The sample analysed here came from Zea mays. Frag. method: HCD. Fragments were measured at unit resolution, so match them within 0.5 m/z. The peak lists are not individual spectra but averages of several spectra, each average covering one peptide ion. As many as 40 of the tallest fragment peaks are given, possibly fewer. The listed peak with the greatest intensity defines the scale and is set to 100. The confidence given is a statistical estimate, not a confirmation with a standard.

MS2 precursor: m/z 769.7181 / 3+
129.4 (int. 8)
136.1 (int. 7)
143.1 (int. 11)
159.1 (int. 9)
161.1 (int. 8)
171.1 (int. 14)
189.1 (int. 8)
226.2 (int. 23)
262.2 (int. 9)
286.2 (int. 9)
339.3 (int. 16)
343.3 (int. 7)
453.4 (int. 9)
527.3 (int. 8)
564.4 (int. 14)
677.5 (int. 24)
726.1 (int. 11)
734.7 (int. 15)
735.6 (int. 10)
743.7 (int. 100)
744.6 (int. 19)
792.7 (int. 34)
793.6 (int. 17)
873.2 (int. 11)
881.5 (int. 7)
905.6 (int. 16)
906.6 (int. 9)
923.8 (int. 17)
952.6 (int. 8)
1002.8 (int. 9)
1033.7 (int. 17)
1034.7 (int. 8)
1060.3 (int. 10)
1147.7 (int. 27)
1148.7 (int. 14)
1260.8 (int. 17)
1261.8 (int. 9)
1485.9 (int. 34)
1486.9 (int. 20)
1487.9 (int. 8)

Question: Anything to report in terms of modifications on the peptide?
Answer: Reportable modification: yes; carbamidomethylation on C7.

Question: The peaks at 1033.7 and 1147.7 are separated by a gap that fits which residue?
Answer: The match is asparagine (N): gap 114.0, residue mass 114.0.

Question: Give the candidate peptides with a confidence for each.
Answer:
1. STDGTTC(+57.02)VPQINGAIDIFNRK	99%

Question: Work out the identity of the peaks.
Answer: 564.4 y4; 677.5 y5; 339.3 y5++; 905.6 y7; 453.4 y7++; 1033.7 y9; 1147.7 y10; 1260.8 y11; 1485.9 y13; 743.7 y13++; 873.2 y15++; 923.8 y16++; 1002.8 y18++; 1060.3 y19++; 189.1 b2; 129.4 y1-H2O; 171.1 b2-H2O; 286.2 b3-H2O; 343.3 b4-H2O; 161.1 a2; 792.7 y6 or y14++; 906.6 y7 13C; 1034.7 y9 13C; 1148.7 y10 13C; 1261.8 y11 13C; 1486.9 y13 13C